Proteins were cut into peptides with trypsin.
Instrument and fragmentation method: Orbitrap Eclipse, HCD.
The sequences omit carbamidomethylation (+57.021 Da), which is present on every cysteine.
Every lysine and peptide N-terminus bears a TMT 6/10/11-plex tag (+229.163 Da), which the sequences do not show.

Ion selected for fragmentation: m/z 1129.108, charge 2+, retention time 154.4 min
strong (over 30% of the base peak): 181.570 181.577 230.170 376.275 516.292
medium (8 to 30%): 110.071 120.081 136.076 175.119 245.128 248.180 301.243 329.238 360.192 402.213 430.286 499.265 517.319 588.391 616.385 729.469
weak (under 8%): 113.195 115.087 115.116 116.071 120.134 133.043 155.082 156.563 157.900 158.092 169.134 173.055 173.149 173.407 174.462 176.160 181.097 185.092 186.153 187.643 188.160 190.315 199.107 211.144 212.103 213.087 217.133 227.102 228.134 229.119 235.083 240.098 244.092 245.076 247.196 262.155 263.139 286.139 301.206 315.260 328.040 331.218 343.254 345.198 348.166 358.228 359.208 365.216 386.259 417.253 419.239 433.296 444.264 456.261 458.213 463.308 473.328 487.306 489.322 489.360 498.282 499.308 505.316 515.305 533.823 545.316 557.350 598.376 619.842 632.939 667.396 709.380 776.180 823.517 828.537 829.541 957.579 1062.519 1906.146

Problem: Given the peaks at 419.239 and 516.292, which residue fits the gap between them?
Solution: Spacing 97.053 -> proline (P), residue mass 97.053.

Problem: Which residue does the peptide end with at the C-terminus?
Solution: R (arginine).

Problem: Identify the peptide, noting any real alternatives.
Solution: VTSVIVELECPGLDPPFR
Confidence: near certain
Other possibilities: none close

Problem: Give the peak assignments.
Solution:
y1: 175.119
y3: 419.239
y4: 516.292
b1: 329.238
b2: 430.286
b3: 517.319
b4: 616.385
b5: 729.469
b6: 828.537
b7: 957.579
y1-NH3: 158.092
y3-NH3: 402.213
y4-H2O: 498.282
y4-NH3: 499.265
b3-H2O: 499.308
b4-H2O: 598.376
a1: 301.243
a3: 489.322
a4: 588.391
GLD internal: 286.139
immonium F: 120.081
immonium C(cam): 133.043
whole tag: 230.170

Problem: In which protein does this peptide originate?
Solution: Gremlin-2 (Grem2, O88273), residues 128 to 145.

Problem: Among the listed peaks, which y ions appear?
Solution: y1, y3 and y4.

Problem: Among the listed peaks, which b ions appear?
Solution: b1, b2, b3, b4, b5, b6 and b7.

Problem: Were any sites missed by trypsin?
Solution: No, none.